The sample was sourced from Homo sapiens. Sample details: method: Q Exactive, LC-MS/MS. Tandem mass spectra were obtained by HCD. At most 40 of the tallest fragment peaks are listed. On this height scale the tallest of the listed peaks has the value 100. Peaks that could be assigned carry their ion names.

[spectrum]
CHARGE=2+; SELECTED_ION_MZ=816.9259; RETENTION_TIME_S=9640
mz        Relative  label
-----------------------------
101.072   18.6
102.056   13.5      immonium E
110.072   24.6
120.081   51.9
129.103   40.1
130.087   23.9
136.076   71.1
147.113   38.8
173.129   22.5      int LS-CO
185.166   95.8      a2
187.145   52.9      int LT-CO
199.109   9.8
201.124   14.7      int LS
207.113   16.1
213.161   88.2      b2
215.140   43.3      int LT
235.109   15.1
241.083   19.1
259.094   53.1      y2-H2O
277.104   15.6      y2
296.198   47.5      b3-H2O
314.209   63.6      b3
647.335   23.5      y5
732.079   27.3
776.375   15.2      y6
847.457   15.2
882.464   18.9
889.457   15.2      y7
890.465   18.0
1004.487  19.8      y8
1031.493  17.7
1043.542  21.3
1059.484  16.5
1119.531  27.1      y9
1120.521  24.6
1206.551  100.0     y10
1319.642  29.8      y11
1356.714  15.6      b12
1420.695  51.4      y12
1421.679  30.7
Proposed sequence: VLTLSDDLERTIEE (very high)
PTMs: none
Formula: C69H117N17O28
Calculated mass: 1631.8254 Da
Intensity explained: 61%
From protein: Eukaryotic translation initiation factor 5 (EIF5, P55010)
Protein positions: 225-238
Observed mass: 1631.837 Da
Order taken from the database: V1-L2, R10-I12